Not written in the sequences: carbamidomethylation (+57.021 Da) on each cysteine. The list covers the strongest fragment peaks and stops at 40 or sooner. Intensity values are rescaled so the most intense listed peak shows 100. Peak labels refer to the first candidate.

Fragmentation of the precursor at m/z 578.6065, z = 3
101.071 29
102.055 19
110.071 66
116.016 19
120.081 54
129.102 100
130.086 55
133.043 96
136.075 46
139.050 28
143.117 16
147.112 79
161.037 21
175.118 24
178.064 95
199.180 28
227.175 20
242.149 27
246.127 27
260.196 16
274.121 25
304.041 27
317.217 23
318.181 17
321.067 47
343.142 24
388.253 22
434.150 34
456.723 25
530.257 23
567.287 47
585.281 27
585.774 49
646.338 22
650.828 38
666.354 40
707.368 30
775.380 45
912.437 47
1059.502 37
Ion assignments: y1+ at 147.11, y2+ at 260.20, y3+ at 317.22, y4+ at 388.25, y6+ at 646.34, y7+ at 775.38, y8+ at 912.44, y8++ at 456.72, y9+ at 1059.50, y9++ at 530.26, y11++ at 650.83, y12++ at 707.37, b2+ at 321.07, b3+ at 434.15, y1-H2O+ at 129.10, y1-NH3+ at 130.09, y10-H2O++ at 585.28, y10-NH3++ at 585.77, a1+ at 133.04, int(LL-CO) at 199.18, int(LL) at 227.18, int(LQ) at 242.15, int(CL-CO) at 246.13, int(CL) at 274.12, Imm-Q at 101.07, Imm-E at 102.06, Imm-H at 110.07, Imm-F at 120.08
First choice: CCLLQFHEEEAGLK
Est. probability: 0.99
Close rivals: none in contention
Modified residues: only the fixed ones
Formula: C74H116N20O24S2
Monoisotopic mass: 1732.7913 Da
Mass error: +3.7 ppm
Share of listed intensity explained: 73%
Residues the ladder does not order: L4-Q5

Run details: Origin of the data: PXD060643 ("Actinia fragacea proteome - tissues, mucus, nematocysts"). The sample was prepared from Actinia fragacea. The sample: material: nematocysts; extract: SDT buffer protein extract, trypsin digest. Digest: trypsin. Measured on Q Exactive HF.